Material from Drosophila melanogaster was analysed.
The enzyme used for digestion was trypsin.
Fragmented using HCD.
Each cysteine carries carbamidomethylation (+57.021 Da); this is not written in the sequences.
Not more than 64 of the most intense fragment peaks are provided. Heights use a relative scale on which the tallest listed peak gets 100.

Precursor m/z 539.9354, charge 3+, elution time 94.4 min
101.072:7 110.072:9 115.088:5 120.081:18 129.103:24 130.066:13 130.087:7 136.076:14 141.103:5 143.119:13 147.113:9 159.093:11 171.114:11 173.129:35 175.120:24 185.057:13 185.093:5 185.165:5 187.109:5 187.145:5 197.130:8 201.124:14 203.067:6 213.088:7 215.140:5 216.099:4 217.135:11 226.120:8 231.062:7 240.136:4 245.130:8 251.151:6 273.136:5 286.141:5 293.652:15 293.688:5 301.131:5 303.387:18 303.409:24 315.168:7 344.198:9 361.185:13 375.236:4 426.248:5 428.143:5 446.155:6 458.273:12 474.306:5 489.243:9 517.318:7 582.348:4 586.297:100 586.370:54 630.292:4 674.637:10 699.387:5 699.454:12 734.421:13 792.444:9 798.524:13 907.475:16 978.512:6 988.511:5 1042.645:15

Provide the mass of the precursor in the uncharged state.
Result 1616.784 Da; calc: (m/z − 1.00728) × 3.

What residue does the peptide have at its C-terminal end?
That is arginine (R).

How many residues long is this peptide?
Length: 14 residues.

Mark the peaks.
{"586.297": "y5", "173.129": "a2", "175.120": "y1", "293.652": "y5^2", "201.124": "b2", "361.185": "y3", "159.093": "Imm-W", "489.243": "y4", "101.072": "Imm-Q", "315.168": "b3", "988.511": "y9", "699.387": "y6", "630.292": "b5"}

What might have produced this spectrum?
SLNWETSTLPQGER (prob. 0.99)

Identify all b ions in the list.
b2, b3 and b5.

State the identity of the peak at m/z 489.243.
m/z 489.243 is identified as y4, representing the last 4 residues (QGER), charge 1+.